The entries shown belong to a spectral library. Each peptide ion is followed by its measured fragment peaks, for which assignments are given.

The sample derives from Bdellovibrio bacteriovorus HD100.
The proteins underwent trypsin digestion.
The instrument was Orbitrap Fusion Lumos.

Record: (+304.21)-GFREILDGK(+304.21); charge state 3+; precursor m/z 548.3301
1. {226.825, 39}
2. {230.170, 11}
3. {232.177, 5}
4. {305.214, 23} tag ion
5. {348.257, 5}
6. {383.730, 5}
7. {388.287, 20}
8. {389.214, 5} b4-NH3^2
9. {390.304, 5}
10. {397.727, 7} b4^2
11. {418.298, 11}
12. {440.273, 5}
13. {451.319, 38} y1
14. {508.234, 9}
15. {508.341, 34} y2
16. {568.324, 44} b7^2
17. {605.839, 15}
18. {623.369, 19} y3
19. {648.381, 8} b3-NH3
20. {669.890, 7}
21. {732.913, 9}
22. {741.423, 42}
23. {741.923, 100}
24. {743.429, 34}
25. {777.419, 19} b4-NH3
26. {890.505, 7} b5-NH3
27. {974.505, 7}
28. {975.505, 20}
29. {978.513, 8}
30. {980.523, 6}
31. {981.520, 8}
32. {1004.503, 5}
33. {1135.646, 9} b7
34. {1305.682, 8}
35. {1320.703, 19}
36. {1322.703, 43}
37. {1328.724, 21}
38. {1332.741, 18}
39. {1334.740, 10}
40. {1351.697, 9}
How sure: almost certain

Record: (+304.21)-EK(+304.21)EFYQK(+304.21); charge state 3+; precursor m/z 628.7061
1. {226.822, 44}
2. {230.170, 32}
3. {232.177, 12}
4. {233.179, 13}
5. {305.213, 21} tag ion
6. {388.288, 10}
7. {392.248, 12}
8. {434.256, 15} b1
9. {451.319, 48} y1
10. {463.284, 13}
11. {498.302, 11} b3^2
12. {508.340, 16}
13. {535.287, 17}
14. {562.353, 18} y2-NH3
15. {571.838, 19} b4^2
16. {579.377, 15} y2
17. {588.378, 14}
18. {653.368, 13} b5^2
19. {676.440, 12}
20. {694.449, 11}
21. {717.401, 11} b6^2
22. {742.445, 13} y3
23. {790.458, 14}
24. {805.480, 17}
25. {835.458, 18}
26. {861.988, 62}
27. {862.487, 100}
28. {863.511, 15}
29. {863.993, 48}
30. {864.996, 64}
31. {1094.658, 40}
32. {1095.659, 72}
33. {1098.666, 43}
34. {1100.675, 27}
35. {1102.539, 11}
36. {1561.832, 30}
37. {1563.831, 49}
38. {1569.850, 30}
39. {1573.868, 34}
40. {1575.868, 17}
How sure: almost certain

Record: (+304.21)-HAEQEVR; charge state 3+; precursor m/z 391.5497
1. {110.071, 16} H immonium
2. {149.023, 100}
3. {158.093, 4} y1-NH3
4. {167.034, 14}
5. {173.092, 4}
6. {175.119, 12} y1
7. {207.141, 3}
8. {207.643, 65}
9. {221.641, 44} b1^2
10. {226.828, 8}
11. {240.098, 5} int EQ-H2O
12. {243.162, 5}
13. {251.047, 10}
14. {257.160, 11} b2^2
15. {258.108, 4} int EQ
16. {274.188, 21} y2
17. {305.215, 15} tag ion
18. {307.683, 2}
19. {321.680, 9} b3^2
20. {330.194, 2}
21. {369.141, 3}
22. {385.219, 2} y3-H2O
23. {385.710, 4} b4^2
24. {403.230, 11} y3
25. {414.278, 14} a1
26. {434.717, 4}
27. {441.271, 2}
28. {442.274, 39} b1
29. {450.232, 3} b5^2
30. {496.251, 3}
31. {513.276, 3} y4-H2O
32. {513.317, 6}
33. {514.263, 11} y4-NH3
34. {531.289, 27} y4
35. {625.294, 3}
36. {642.324, 7} y5-H2O
37. {660.331, 23} y5
38. {714.343, 2} y6-NH3
39. {731.369, 31} y6
40. {868.426, 3}
How sure: almost certain